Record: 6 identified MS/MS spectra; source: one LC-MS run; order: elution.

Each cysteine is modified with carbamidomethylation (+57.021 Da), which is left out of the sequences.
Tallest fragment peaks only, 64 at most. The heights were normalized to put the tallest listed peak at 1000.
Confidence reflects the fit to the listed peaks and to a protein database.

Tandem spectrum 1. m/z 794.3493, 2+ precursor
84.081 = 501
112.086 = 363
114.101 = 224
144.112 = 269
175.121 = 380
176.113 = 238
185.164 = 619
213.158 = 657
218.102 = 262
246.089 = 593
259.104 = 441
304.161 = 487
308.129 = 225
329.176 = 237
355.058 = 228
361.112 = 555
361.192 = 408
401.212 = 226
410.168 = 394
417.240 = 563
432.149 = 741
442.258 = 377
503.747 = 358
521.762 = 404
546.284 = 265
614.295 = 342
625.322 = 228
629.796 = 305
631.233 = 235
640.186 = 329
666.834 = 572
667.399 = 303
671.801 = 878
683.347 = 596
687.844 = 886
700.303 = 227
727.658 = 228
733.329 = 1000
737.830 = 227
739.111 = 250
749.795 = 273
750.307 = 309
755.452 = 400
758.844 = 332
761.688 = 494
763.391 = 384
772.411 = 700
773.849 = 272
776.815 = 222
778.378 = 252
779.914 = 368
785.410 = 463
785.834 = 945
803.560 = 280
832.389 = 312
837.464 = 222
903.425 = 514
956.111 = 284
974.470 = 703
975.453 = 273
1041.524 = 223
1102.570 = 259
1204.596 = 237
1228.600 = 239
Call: NMDADQMVHEIER
Match probability: 99%
Next best: none in contention
Calculated mass: 1586.6817 Da | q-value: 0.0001 | Protein: Inosine-5'-monophosphate dehydrogenase (guaB, I3R435) | Location: 85-97 | Protein's organism: Haloferax mediterranei | Neutral mass: 1586.684 Da | Residues the ladder does not order: N1-M2, Q6-V8
Matched peaks:
84.081 = 501 (unassigned)
112.086 = 363 (imm R-NH3)
114.101 = 224 (unassigned)
144.112 = 269 (unassigned)
175.121 = 380 (y1+)
176.113 = 238 (unassigned)
185.164 = 619 (unassigned)
213.158 = 657 (unassigned)
218.102 = 262 (unassigned)
246.089 = 593 (b2+)
259.104 = 441 (unassigned)
304.161 = 487 (y2+)
308.129 = 225 (unassigned)
329.176 = 237 (unassigned)
355.058 = 228 (unassigned)
361.112 = 555 (b3+)
361.192 = 408 (unassigned)
401.212 = 226 (unassigned)
410.168 = 394 (unassigned)
417.240 = 563 (y3+)
432.149 = 741 (b4+)
442.258 = 377 (unassigned)
503.747 = 358 (unassigned)
521.762 = 404 (unassigned)
546.284 = 265 (y4+)
614.295 = 342 (y10++)
625.322 = 228 (unassigned)
629.796 = 305 (unassigned)
631.233 = 235 (unassigned)
640.186 = 329 (unassigned)
666.834 = 572 (unassigned)
667.399 = 303 (unassigned)
671.801 = 878 (y11++)
683.347 = 596 (y5+)
687.844 = 886 (unassigned)
700.303 = 227 (unassigned)
727.658 = 228 (unassigned)
733.329 = 1000 (unassigned)
737.830 = 227 (unassigned)
739.111 = 250 (unassigned)
749.795 = 273 (unassigned)
750.307 = 309 (unassigned)
755.452 = 400 (unassigned)
758.844 = 332 (unassigned)
761.688 = 494 (unassigned)
763.391 = 384 (unassigned)
772.411 = 700 (unassigned)
773.849 = 272 (unassigned)
776.815 = 222 (unassigned)
778.378 = 252 (unassigned)
779.914 = 368 (unassigned)
785.410 = 463 (unassigned)
785.834 = 945 (precursor-NH3++)
803.560 = 280 (unassigned)
832.389 = 312 (unassigned)
837.464 = 222 (unassigned)
903.425 = 514 (unassigned)
956.111 = 284 (unassigned)
974.470 = 703 (unassigned)
975.453 = 273 (unassigned)
1041.524 = 223 (y8+)
1102.570 = 259 (unassigned)
1204.596 = 237 (unassigned)
1228.600 = 239 (unassigned)

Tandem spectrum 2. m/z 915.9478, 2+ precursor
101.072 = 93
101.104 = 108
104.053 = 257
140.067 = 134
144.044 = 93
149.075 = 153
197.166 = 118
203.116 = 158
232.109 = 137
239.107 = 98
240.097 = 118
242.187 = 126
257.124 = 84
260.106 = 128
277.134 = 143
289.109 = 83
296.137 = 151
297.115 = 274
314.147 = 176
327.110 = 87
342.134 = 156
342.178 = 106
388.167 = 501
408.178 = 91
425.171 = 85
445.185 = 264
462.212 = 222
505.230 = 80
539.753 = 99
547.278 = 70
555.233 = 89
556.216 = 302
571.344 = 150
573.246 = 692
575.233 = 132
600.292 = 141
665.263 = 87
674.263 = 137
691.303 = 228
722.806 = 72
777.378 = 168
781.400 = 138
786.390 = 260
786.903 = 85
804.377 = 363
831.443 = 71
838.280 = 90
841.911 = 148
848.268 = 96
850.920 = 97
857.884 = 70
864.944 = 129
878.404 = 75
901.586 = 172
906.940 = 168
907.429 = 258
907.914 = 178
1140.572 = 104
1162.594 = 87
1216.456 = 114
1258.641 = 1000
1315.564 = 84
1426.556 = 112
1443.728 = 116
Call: MQQGQPMIILGEDSQR
Match probability: 90%
Next best: none in contention
Calculated mass: 1829.8764 Da | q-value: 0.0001 | Protein: Thermosome, alpha subunit (thsA, I3R0X3) | Location: 5-20 | Protein's organism: Haloferax mediterranei | Neutral mass: 1829.881 Da | Residues the ladder does not order: M1-Q2, P6-I9, G11-E12, D13-R16
Matched peaks:
101.072 = 93 (imm Q)
101.104 = 108 (unassigned)
104.053 = 257 (imm M)
140.067 = 134 (unassigned)
144.044 = 93 (unassigned)
149.075 = 153 (unassigned)
197.166 = 118 (unassigned)
203.116 = 158 (unassigned)
232.109 = 137 (a2+)
239.107 = 98 (unassigned)
240.097 = 118 (unassigned)
242.187 = 126 (unassigned)
257.124 = 84 (QQ internal)
260.106 = 128 (b2+)
277.134 = 143 (unassigned)
289.109 = 83 (unassigned)
296.137 = 151 (unassigned)
297.115 = 274 (unassigned)
314.147 = 176 (QQG internal)
327.110 = 87 (unassigned)
342.134 = 156 (unassigned)
342.178 = 106 (unassigned)
388.167 = 501 (b3+)
408.178 = 91 (unassigned)
425.171 = 85 (unassigned)
445.185 = 264 (b4+)
462.212 = 222 (unassigned)
505.230 = 80 (y4+)
539.753 = 99 (unassigned)
547.278 = 70 (unassigned)
555.233 = 89 (b5-H2O+)
556.216 = 302 (b5-NH3+)
571.344 = 150 (unassigned)
573.246 = 692 (b5+)
575.233 = 132 (unassigned)
600.292 = 141 (unassigned)
665.263 = 87 (unassigned)
674.263 = 137 (y6-NH3+)
691.303 = 228 (y6+)
722.806 = 72 (unassigned)
777.378 = 168 (y14-H2O++)
781.400 = 138 (unassigned)
786.390 = 260 (y14++)
786.903 = 85 (unassigned)
804.377 = 363 (y7+)
831.443 = 71 (unassigned)
838.280 = 90 (unassigned)
841.911 = 148 (y15-NH3++)
848.268 = 96 (unassigned)
850.920 = 97 (unassigned)
857.884 = 70 (unassigned)
864.944 = 129 (unassigned)
878.404 = 75 (unassigned)
901.586 = 172 (unassigned)
906.940 = 168 (precursor-H2O++)
907.429 = 258 (precursor-NH3++)
907.914 = 178 (unassigned)
1140.572 = 104 (b10+)
1162.594 = 87 (unassigned)
1216.456 = 114 (unassigned)
1258.641 = 1000 (y11+)
1315.564 = 84 (unassigned)
1426.556 = 112 (unassigned)
1443.728 = 116 (y13+)

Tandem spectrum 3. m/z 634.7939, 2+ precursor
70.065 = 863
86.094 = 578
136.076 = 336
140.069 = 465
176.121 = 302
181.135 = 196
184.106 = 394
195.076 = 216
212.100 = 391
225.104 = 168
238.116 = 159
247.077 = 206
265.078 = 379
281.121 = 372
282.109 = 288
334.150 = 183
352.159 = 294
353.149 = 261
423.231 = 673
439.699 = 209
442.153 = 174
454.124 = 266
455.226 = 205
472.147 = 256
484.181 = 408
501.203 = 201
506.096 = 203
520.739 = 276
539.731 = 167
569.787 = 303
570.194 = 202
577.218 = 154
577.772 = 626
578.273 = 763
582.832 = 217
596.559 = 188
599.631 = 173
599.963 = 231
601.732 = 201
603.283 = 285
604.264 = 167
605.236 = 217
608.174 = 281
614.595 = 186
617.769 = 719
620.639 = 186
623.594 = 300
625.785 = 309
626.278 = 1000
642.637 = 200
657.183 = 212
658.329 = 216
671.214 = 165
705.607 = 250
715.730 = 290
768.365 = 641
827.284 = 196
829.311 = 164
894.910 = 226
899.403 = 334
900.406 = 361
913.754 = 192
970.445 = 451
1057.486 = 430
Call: NPSAMDMVTFR
Match probability: 99%
Next best: none in contention
Calculated mass: 1267.5689 Da | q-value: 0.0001 | Protein: Isocitrate dehydrogenase (NADP(+)) (icd, I3R7T1) | Location: 141-151 | Protein's organism: Haloferax mediterranei | Neutral mass: 1267.573 Da | Residues the ladder does not order: D6-V8, T9-R11
Matched peaks:
70.065 = 863 (imm P)
86.094 = 578 (unassigned)
136.076 = 336 (unassigned)
140.069 = 465 (unassigned)
176.121 = 302 (unassigned)
181.135 = 196 (unassigned)
184.106 = 394 (a2+)
195.076 = 216 (b2-NH3+)
212.100 = 391 (b2+)
225.104 = 168 (unassigned)
238.116 = 159 (unassigned)
247.077 = 206 (unassigned)
265.078 = 379 (unassigned)
281.121 = 372 (b3-H2O+)
282.109 = 288 (b3-NH3+)
334.150 = 183 (unassigned)
352.159 = 294 (b4-H2O+)
353.149 = 261 (b4-NH3+)
423.231 = 673 (y3+)
439.699 = 209 (unassigned)
442.153 = 174 (unassigned)
454.124 = 266 (unassigned)
455.226 = 205 (unassigned)
472.147 = 256 (unassigned)
484.181 = 408 (b5-NH3+)
501.203 = 201 (b5+)
506.096 = 203 (unassigned)
520.739 = 276 (y9-NH3++)
539.731 = 167 (unassigned)
569.787 = 303 (unassigned)
570.194 = 202 (unassigned)
577.218 = 154 (unassigned)
577.772 = 626 (y10++)
578.273 = 763 (y10++ isotope)
582.832 = 217 (unassigned)
596.559 = 188 (unassigned)
599.631 = 173 (unassigned)
599.963 = 231 (unassigned)
601.732 = 201 (unassigned)
603.283 = 285 (unassigned)
604.264 = 167 (unassigned)
605.236 = 217 (unassigned)
608.174 = 281 (unassigned)
614.595 = 186 (unassigned)
617.769 = 719 (unassigned)
620.639 = 186 (unassigned)
623.594 = 300 (unassigned)
625.785 = 309 (precursor-H2O++)
626.278 = 1000 (precursor-NH3++)
642.637 = 200 (unassigned)
657.183 = 212 (unassigned)
658.329 = 216 (unassigned)
671.214 = 165 (unassigned)
705.607 = 250 (unassigned)
715.730 = 290 (unassigned)
768.365 = 641 (y6+)
827.284 = 196 (unassigned)
829.311 = 164 (b8-NH3+)
894.910 = 226 (unassigned)
899.403 = 334 (y7+)
900.406 = 361 (y7+ isotope)
913.754 = 192 (unassigned)
970.445 = 451 (y8+)
1057.486 = 430 (y9+)

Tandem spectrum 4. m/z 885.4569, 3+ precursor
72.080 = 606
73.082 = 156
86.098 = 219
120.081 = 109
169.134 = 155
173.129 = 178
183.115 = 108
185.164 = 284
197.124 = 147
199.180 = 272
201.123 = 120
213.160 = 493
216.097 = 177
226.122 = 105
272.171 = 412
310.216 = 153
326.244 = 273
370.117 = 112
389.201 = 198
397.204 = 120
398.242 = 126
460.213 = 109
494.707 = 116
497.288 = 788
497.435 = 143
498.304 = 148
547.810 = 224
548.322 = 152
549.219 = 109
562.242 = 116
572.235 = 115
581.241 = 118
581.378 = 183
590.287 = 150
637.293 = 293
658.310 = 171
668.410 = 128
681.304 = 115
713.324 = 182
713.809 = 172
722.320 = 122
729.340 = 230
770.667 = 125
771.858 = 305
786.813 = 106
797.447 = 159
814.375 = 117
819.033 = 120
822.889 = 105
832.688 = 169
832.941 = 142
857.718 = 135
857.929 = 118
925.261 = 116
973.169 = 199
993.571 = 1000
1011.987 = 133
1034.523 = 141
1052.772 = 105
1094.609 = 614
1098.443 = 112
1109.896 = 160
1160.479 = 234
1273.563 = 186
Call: AGSIEEAAGCDVLSTVTPVESPIVPR
Match probability: 90%
Next best: none in contention
Calculated mass: 2653.3269 Da | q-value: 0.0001 | Protein: Alanine dehydrogenase (ocd1, I3R1P5) | Location: 186-211 | Protein's organism: Haloferax mediterranei | Neutral mass: 2653.349 Da | Residues the ladder does not order: A1-S3, I4-E6, G9-V12, S14-V16, P18-V19, P22-V24, P25-R26
Matched peaks:
72.080 = 606 (imm V)
73.082 = 156 (unassigned)
86.098 = 219 (imm L/I)
120.081 = 109 (unassigned)
169.134 = 155 (unassigned)
173.129 = 178 (SI-CO internal)
183.115 = 108 (unassigned)
185.164 = 284 (VL-CO internal)
197.124 = 147 (unassigned)
199.180 = 272 (unassigned)
201.123 = 120 (SI internal)
213.160 = 493 (VL internal)
216.097 = 177 (b3+)
226.122 = 105 (unassigned)
272.171 = 412 (y2+)
310.216 = 153 (unassigned)
326.244 = 273 (unassigned)
370.117 = 112 (unassigned)
389.201 = 198 (STVT internal)
397.204 = 120 (unassigned)
398.242 = 126 (unassigned)
460.213 = 109 (unassigned)
494.707 = 116 (unassigned)
497.288 = 788 (y9++)
497.435 = 143 (unassigned)
498.304 = 148 (unassigned)
547.810 = 224 (y10++)
548.322 = 152 (unassigned)
549.219 = 109 (unassigned)
562.242 = 116 (unassigned)
572.235 = 115 (unassigned)
581.241 = 118 (unassigned)
581.378 = 183 (y5+)
590.287 = 150 (unassigned)
637.293 = 293 (unassigned)
658.310 = 171 (b7+)
668.410 = 128 (y6+)
681.304 = 115 (unassigned)
713.324 = 182 (unassigned)
713.809 = 172 (unassigned)
722.320 = 122 (unassigned)
729.340 = 230 (b8+)
770.667 = 125 (unassigned)
771.858 = 305 (unassigned)
786.813 = 106 (unassigned)
797.447 = 159 (y7+)
814.375 = 117 (unassigned)
819.033 = 120 (unassigned)
822.889 = 105 (unassigned)
832.688 = 169 (unassigned)
832.941 = 142 (unassigned)
857.718 = 135 (unassigned)
857.929 = 118 (unassigned)
925.261 = 116 (unassigned)
973.169 = 199 (unassigned)
993.571 = 1000 (y9+)
1011.987 = 133 (unassigned)
1034.523 = 141 (y20++)
1052.772 = 105 (unassigned)
1094.609 = 614 (y10+)
1098.443 = 112 (unassigned)
1109.896 = 160 (unassigned)
1160.479 = 234 (b12+)
1273.563 = 186 (b13+)

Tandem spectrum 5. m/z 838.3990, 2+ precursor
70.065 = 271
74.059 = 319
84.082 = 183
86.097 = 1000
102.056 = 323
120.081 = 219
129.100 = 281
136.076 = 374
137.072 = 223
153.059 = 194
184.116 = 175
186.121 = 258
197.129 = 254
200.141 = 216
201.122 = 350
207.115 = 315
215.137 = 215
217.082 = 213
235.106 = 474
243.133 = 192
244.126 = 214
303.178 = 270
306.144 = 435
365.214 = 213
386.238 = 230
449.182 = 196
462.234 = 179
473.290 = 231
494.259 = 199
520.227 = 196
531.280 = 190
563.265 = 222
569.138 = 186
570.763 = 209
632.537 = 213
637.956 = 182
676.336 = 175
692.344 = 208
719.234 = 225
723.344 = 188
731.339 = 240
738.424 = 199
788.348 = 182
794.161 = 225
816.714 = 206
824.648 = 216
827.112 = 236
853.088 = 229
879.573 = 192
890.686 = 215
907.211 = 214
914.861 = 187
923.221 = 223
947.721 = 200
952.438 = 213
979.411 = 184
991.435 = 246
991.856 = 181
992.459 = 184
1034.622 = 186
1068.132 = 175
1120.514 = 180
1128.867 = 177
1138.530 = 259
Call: AYATMGEIMDVFEAK
Match probability: 90%
Next best: none in contention
Calculated mass: 1674.7633 Da | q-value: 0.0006 | Protein: Methylmalonyl-CoA mutase (sbm, I3R2X8) | Location: 541-555 | Protein's organism: Haloferax mediterranei | Neutral mass: 1674.783 Da | Residues the ladder does not order: A1-Y2, T4-M5, G6-V11, F12-K15
Matched peaks:
70.065 = 271 (unassigned)
74.059 = 319 (imm T)
84.082 = 183 (imm K-NH3)
86.097 = 1000 (imm L/I)
102.056 = 323 (imm E)
120.081 = 219 (imm F)
129.100 = 281 (unassigned)
136.076 = 374 (imm Y)
137.072 = 223 (unassigned)
153.059 = 194 (unassigned)
184.116 = 175 (unassigned)
186.121 = 258 (unassigned)
197.129 = 254 (unassigned)
200.141 = 216 (y2-H2O+)
201.122 = 350 (y2-NH3+)
207.115 = 315 (a2+)
215.137 = 215 (unassigned)
217.082 = 213 (unassigned)
235.106 = 474 (b2+)
243.133 = 192 (unassigned)
244.126 = 214 (unassigned)
303.178 = 270 (unassigned)
306.144 = 435 (b3+)
365.214 = 213 (unassigned)
386.238 = 230 (unassigned)
449.182 = 196 (unassigned)
462.234 = 179 (unassigned)
473.290 = 231 (unassigned)
494.259 = 199 (y4+)
520.227 = 196 (b5-H2O+)
531.280 = 190 (unassigned)
563.265 = 222 (unassigned)
569.138 = 186 (unassigned)
570.763 = 209 (unassigned)
632.537 = 213 (unassigned)
637.956 = 182 (unassigned)
676.336 = 175 (unassigned)
692.344 = 208 (unassigned)
719.234 = 225 (unassigned)
723.344 = 188 (unassigned)
731.339 = 240 (unassigned)
738.424 = 199 (unassigned)
788.348 = 182 (unassigned)
794.161 = 225 (unassigned)
816.714 = 206 (unassigned)
824.648 = 216 (unassigned)
827.112 = 236 (unassigned)
853.088 = 229 (unassigned)
879.573 = 192 (unassigned)
890.686 = 215 (unassigned)
907.211 = 214 (unassigned)
914.861 = 187 (unassigned)
923.221 = 223 (unassigned)
947.721 = 200 (unassigned)
952.438 = 213 (unassigned)
979.411 = 184 (unassigned)
991.435 = 246 (unassigned)
991.856 = 181 (unassigned)
992.459 = 184 (unassigned)
1034.622 = 186 (unassigned)
1068.132 = 175 (unassigned)
1120.514 = 180 (y10-H2O+)
1128.867 = 177 (unassigned)
1138.530 = 259 (y10+)

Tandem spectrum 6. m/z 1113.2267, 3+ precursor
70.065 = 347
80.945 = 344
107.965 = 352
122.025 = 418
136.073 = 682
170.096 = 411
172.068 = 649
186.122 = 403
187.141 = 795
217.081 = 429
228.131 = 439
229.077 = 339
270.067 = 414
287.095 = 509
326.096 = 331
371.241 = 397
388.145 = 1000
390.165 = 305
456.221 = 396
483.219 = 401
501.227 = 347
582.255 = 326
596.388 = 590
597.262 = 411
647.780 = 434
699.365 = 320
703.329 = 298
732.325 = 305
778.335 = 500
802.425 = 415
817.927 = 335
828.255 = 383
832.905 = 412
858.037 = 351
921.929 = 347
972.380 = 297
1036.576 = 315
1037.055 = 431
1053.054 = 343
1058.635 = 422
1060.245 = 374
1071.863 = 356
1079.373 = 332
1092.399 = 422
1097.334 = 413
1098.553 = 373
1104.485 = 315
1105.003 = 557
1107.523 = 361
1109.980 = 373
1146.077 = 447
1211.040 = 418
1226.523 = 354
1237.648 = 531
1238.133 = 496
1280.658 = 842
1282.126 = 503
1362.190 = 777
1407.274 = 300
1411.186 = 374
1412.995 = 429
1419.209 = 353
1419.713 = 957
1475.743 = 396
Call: NGDTLNYSAISELTTYYIGFSMSNVPKPVR
Match probability: 90%
Next best: none in contention
Calculated mass: 3336.6336 Da | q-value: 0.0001 | Protein: ABC transporter substrate-binding protein (dppA, I3R0P6) | Location: 333-362 | Protein's organism: Haloferax mediterranei | Neutral mass: 3336.658 Da | Residues the ladder does not order: N1-G2, S8-E12, L13-V25, P26-K27, P28-R30
Matched peaks:
70.065 = 347 (imm P)
80.945 = 344 (unassigned)
107.965 = 352 (unassigned)
122.025 = 418 (unassigned)
136.073 = 682 (imm Y)
170.096 = 411 (unassigned)
172.068 = 649 (b2+)
186.122 = 403 (y3++)
187.141 = 795 (unassigned)
217.081 = 429 (unassigned)
228.131 = 439 (unassigned)
229.077 = 339 (unassigned)
270.067 = 414 (b3-NH3+)
287.095 = 509 (b3+)
326.096 = 331 (unassigned)
371.241 = 397 (y3+)
388.145 = 1000 (b4+)
390.165 = 305 (unassigned)
456.221 = 396 (unassigned)
483.219 = 401 (b5-H2O+)
501.227 = 347 (b5+)
582.255 = 326 (unassigned)
596.388 = 590 (y5+)
597.262 = 411 (b6-H2O+)
647.780 = 434 (unassigned)
699.365 = 320 (unassigned)
703.329 = 298 (unassigned)
732.325 = 305 (unassigned)
778.335 = 500 (b7+)
802.425 = 415 (unassigned)
817.927 = 335 (unassigned)
828.255 = 383 (unassigned)
832.905 = 412 (unassigned)
858.037 = 351 (unassigned)
921.929 = 347 (unassigned)
972.380 = 297 (unassigned)
1036.576 = 315 (unassigned)
1037.055 = 431 (y18++)
1053.054 = 343 (unassigned)
1058.635 = 422 (unassigned)
1060.245 = 374 (unassigned)
1071.863 = 356 (unassigned)
1079.373 = 332 (unassigned)
1092.399 = 422 (unassigned)
1097.334 = 413 (unassigned)
1098.553 = 373 (unassigned)
1104.485 = 315 (unassigned)
1105.003 = 557 (unassigned)
1107.523 = 361 (precursor-NH3+++)
1109.980 = 373 (unassigned)
1146.077 = 447 (unassigned)
1211.040 = 418 (unassigned)
1226.523 = 354 (unassigned)
1237.648 = 531 (unassigned)
1238.133 = 496 (unassigned)
1280.658 = 842 (y23++)
1282.126 = 503 (unassigned)
1362.190 = 777 (y24++)
1407.274 = 300 (unassigned)
1411.186 = 374 (unassigned)
1412.995 = 429 (unassigned)
1419.209 = 353 (y25++)
1419.713 = 957 (y25++ isotope)
1475.743 = 396 (y26++)

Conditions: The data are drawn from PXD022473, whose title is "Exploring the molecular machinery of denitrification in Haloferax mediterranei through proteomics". Organism(s): Haloferax mediterranei ATCC 33500. The sample: strain: R-4 (ATCC 33500); material: membrane fraction (detergent micelles); genotype: wild type; treatment: anaerobic with 50 mM nitrate (denitrifying); time: 6 days anaerobic incubation; medium: 20% salt water with 0.5% yeast extract; extract: Triton X-100 solubilised membrane proteins; method: reversed-phase peptide LC, positive ESI QTOF, Auto MS/MS. Digestion of the proteins employed trypsin. Fragmentation by CID.